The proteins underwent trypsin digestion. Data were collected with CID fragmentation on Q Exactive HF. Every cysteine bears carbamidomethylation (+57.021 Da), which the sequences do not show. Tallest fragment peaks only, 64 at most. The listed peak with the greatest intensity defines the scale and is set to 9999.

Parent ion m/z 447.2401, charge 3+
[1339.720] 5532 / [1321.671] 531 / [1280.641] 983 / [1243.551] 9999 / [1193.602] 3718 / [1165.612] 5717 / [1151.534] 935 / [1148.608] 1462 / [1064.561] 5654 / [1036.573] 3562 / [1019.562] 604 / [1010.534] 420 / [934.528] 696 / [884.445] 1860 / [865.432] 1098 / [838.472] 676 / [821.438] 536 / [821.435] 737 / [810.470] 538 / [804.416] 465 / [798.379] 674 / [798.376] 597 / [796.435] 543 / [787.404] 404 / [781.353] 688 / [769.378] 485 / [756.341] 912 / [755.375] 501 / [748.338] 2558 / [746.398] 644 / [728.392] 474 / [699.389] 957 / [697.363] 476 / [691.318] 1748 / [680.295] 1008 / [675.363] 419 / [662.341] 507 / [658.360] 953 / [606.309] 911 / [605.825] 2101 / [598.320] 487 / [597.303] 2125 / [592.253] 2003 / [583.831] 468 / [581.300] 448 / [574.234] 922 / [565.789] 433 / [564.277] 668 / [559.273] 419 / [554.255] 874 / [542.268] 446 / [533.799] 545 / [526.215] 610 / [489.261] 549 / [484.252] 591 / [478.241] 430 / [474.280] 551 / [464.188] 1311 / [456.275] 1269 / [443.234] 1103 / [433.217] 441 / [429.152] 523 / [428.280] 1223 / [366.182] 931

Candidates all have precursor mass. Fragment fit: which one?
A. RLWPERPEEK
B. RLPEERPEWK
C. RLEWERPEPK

Answer: A (RLWPERPEEK). Matched b and y fragment ions: 8 for A, 2 for B and 3 for C.

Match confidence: high, 95%
Fragment assignments: 428.28 (a3) | 456.28 (b3) | 597.30 (b9++) | 658.36 (y5) | 769.38 (y6-H2O) | 787.40 (y6) | 810.47 (a6) | 821.44 (b6-NH3) | 838.47 (b6) | 884.45 (y7) | 1036.57 (a8) | 1064.56 (b8) | 1165.61 (y9-H2O) | 1193.60 (b9) | 1339.72 (precursor)